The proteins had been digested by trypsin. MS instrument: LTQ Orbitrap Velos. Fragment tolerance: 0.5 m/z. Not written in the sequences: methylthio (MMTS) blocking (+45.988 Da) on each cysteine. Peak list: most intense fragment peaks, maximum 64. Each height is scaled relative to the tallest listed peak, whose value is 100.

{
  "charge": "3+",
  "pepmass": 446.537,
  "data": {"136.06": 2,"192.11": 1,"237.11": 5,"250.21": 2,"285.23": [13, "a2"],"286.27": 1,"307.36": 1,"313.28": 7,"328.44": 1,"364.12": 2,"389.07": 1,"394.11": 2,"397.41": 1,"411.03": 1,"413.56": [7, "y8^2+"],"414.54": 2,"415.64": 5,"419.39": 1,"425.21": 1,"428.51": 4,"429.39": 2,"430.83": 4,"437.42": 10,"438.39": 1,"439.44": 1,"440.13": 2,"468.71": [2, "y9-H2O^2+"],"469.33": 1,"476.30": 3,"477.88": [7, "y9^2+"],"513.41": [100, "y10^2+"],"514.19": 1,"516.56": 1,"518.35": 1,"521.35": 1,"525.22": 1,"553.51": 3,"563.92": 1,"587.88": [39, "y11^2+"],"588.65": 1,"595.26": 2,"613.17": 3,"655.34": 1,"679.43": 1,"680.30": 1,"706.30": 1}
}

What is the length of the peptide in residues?
It contains 12 residues.

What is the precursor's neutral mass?
From (m/z − 1.00728) × 3 we get 1336.589 Da.

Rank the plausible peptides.
YCAEVAHNVSAK (0.99)

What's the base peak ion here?
The ion observed at m/z 513.41 is y10^2+. It represents the last 10 residues (AEVAHNVSAK), charge 2+.

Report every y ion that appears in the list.
y8, y9, y10 and y11.